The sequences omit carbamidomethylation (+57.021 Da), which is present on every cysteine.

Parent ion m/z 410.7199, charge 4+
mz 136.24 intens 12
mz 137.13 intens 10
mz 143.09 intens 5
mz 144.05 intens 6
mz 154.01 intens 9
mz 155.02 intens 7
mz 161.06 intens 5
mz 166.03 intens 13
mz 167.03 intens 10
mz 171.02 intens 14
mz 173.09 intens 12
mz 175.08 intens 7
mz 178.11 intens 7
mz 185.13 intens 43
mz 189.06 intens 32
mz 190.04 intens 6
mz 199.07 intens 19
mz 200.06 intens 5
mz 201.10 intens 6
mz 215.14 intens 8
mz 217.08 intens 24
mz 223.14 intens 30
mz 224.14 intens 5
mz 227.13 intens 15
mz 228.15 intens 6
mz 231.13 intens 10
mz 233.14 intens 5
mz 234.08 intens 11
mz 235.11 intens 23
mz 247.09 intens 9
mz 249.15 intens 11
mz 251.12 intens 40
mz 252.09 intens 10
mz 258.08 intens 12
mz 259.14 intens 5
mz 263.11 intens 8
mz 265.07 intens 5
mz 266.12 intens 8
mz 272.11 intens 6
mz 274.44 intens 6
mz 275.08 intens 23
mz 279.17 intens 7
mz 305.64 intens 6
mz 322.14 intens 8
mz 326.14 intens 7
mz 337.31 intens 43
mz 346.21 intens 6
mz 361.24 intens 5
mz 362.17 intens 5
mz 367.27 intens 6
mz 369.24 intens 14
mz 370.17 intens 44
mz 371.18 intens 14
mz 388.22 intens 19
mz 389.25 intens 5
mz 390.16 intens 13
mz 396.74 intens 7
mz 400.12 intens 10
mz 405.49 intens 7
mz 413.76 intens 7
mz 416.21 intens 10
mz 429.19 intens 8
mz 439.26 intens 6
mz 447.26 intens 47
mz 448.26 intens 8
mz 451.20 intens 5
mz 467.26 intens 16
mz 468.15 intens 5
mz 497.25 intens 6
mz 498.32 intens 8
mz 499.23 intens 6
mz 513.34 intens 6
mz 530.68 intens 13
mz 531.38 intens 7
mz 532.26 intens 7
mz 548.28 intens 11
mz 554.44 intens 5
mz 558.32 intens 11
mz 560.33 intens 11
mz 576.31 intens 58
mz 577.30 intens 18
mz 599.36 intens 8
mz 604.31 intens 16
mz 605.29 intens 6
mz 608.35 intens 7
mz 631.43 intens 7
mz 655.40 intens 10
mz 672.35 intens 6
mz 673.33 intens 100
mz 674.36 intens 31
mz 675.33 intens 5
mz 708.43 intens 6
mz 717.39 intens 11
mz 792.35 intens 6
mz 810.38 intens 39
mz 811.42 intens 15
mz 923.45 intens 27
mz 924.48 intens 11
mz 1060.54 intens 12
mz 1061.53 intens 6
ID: LSEIHHLHPEYVR(+10)
Est. probability: 99%
Molecular formula: C68[13C]6H112N18[15N]4O20
Calculated mass: 1638.8506 Da
Precursor error: -0.1 ppm
Backbone bonds with an ion: 9 of 12
From protein: Zinc finger CCCH-type antiviral protein 1 (ZC3HAV1, Q7Z2W4)
Protein's organism: Homo sapiens
Ions assigned: {"185.13": "y1", "447.26": "y3", "576.31": "y4", "673.33": "y5", "337.31": "y5(2+)", "810.38": "y6", "923.45": "y7", "1060.54": "y8", "530.68": "y8(2+)", "599.36": "y9(2+)", "400.12": "y9(3+)", "201.10": "b2", "717.39": "b6", "416.21": "b7(2+)", "429.19": "y3-18", "558.32": "y4-18", "792.35": "y6-18", "173.09": "a2", "448.26": "y3 iso1", "577.30": "y4 iso1", "674.36": "y5 iso1", "811.42": "y6 iso1", "924.48": "y7 iso1", "1061.53": "y8 iso1"}

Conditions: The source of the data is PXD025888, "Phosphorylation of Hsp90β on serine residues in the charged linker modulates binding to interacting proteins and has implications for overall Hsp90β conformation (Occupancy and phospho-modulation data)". The specimen is from Homo sapiens. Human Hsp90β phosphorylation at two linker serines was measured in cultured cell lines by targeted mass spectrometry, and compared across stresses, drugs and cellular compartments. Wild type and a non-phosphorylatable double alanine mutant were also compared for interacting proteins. Hsp90β immunopurified, SDS-PAGE, trypsin/LysC digestion, SILAC heavy reference mixed 1:1; or miST digestion with TiO2 phosphopeptide enrichment. Orbitrap Fusion, nanoLC C18, PRM or DDA. MS used: Orbitrap Fusion. Fragment tolerance: 0.5 m/z.